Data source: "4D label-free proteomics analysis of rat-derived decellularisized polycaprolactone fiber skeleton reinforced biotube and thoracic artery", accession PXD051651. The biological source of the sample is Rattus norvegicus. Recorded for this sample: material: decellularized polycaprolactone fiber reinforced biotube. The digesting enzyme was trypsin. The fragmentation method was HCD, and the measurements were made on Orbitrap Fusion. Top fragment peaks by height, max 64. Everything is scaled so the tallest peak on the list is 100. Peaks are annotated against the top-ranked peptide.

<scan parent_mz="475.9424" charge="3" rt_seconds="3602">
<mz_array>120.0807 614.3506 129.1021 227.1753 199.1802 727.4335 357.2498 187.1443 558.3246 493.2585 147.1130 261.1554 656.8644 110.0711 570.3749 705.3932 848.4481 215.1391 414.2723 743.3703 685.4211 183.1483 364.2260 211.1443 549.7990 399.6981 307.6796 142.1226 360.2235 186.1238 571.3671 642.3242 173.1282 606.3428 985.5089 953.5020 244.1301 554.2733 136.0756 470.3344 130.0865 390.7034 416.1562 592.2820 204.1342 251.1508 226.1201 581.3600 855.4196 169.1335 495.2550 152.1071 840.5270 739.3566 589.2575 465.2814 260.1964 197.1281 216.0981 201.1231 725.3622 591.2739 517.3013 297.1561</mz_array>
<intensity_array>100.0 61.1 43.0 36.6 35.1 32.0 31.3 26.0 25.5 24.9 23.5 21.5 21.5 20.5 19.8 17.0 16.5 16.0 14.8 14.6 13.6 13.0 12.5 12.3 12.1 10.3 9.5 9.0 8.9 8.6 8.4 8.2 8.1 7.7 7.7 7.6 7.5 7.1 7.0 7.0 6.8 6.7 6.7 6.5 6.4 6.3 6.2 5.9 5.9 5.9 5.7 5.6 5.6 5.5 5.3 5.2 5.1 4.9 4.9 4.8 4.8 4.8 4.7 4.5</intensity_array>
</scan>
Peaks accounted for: 110.07 -> Imm-H, 129.10 -> y1-H2O, 130.09 -> y1-NH3, 136.08 -> Imm-Y, 147.11 -> y1, 187.14 -> a2, 197.13 -> b2-H2O, 215.14 -> b2, 244.13 -> y2-NH3, 261.16 -> y2, 360.22 -> y3, 416.16 -> int HYD, 465.28 -> int TLLH, 493.26 -> y8^2+, 549.80 -> y9^2+, 606.34 -> y10^2+, 656.86 -> y11^2+, 848.45 -> y7, 953.50 -> b8, 985.51 -> y8
Peptide call: LTLLHYDPIVNK
Confidence: very high
Mods: none; Chemical formula: C67H108N16O18; Calculated monoisotopic mass: 1424.8028 Da; Error: +1.8 ppm; Explained intensity: 32%; Bonds covered: 9 of 11; Protein match: Large ribosomal subunit protein bL33m (Mrpl33, A6HA41); Location: 41-52; Species: Rattus norvegicus; Neutral mass: 1424.805 Da